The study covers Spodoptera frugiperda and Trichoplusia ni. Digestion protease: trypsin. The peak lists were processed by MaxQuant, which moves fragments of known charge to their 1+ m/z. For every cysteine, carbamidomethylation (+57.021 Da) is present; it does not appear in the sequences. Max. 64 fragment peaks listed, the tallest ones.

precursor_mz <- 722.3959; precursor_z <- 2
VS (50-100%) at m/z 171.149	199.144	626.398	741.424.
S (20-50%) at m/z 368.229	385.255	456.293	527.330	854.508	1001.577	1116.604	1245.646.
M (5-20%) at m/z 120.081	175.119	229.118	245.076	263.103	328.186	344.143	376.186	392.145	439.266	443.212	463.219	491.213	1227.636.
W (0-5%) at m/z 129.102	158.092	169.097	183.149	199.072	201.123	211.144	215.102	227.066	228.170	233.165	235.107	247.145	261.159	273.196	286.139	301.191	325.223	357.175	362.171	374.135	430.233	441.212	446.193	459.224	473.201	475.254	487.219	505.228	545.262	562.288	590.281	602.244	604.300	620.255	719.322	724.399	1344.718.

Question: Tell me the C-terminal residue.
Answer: Arginine (R).

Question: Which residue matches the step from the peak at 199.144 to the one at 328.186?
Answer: Observed difference: 129.042. Matching residue: glutamate (E). Residue mass: 129.043.

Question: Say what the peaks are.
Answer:
y1 +R: 175.12
y3 +PL: 385.26
y4 +A: 456.29
y5 +A: 527.33
y6 +V: 626.40
y7 +D: 741.42
y8 +I: 854.51
y9 +F: 1001.58
y10 +D: 1116.60
y11 +E: 1245.65
y12 +V: 1344.72
b2 +VV: 199.14
b3 +E: 328.19
b4 +D: 443.21
b5 +F: 590.28
y1-17: 158.09
y3-17: 368.23
y4-17: 439.27
y7-17: 724.40
y11-18: 1227.64
a2: 171.15
a5: 562.29
int. AP: 169.10
int. PL-28: 183.15
int. VE-28: 201.12
int. PL: 211.14
int. DV: 215.10
int. ED-18: 227.07
int. VE: 229.12
int. FI-28: 233.17
int. DF-28: 235.11
int. ED: 245.08
int. FI: 261.16
int. DF: 263.10
int. DVA: 286.14
int. VED: 344.14
int. DVAA: 357.18
int. EDF-18: 374.14
int. DFI: 376.19
int. EDF: 392.15
int. FIDV: 475.25
int. VEDF: 491.21
int. EDFI: 505.23
F immonium: 120.08

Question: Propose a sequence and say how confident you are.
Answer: VVEDFIDVAAPLR
Confidence in the match: 99%

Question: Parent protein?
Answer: Vinculin (LOC118280713, A0A9R0DJB7, Spodoptera frugiperda), residues 485 to 497; it is shared, with other genes numbering 1.

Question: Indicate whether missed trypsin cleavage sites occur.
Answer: No missed sites.